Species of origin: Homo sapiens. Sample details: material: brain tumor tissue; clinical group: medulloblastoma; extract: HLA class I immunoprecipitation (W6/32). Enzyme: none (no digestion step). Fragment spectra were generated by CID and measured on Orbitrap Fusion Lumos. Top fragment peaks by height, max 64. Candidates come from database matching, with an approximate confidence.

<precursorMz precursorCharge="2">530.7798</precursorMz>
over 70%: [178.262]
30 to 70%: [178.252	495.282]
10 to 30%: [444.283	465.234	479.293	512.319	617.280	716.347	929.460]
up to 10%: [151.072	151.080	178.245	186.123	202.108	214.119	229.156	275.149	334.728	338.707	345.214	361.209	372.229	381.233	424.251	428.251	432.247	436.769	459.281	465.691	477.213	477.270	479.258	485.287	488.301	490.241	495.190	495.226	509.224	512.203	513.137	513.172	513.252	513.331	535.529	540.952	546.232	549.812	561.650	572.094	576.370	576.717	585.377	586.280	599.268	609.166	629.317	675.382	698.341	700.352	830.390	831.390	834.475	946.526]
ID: SEGETIVNVL - 90%
Mods: none
Chemical formula: C45H77N11O18
Intensity explained: 15%
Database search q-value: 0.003
Organism: Homo sapiens
Residues the ladder does not order: S1-I6
Ion assignments:
| m/z | ion |
|---|---|
| 345.214 | y3 |
| 444.283 | y4 |
| 617.280 | b6 |
| 716.347 | b7 |
| 830.390 | b8 |
| 929.460 | b9 |
| 599.268 | b6-H2O |
| 698.341 | b7-H2O |
| 831.390 | b8 isotope |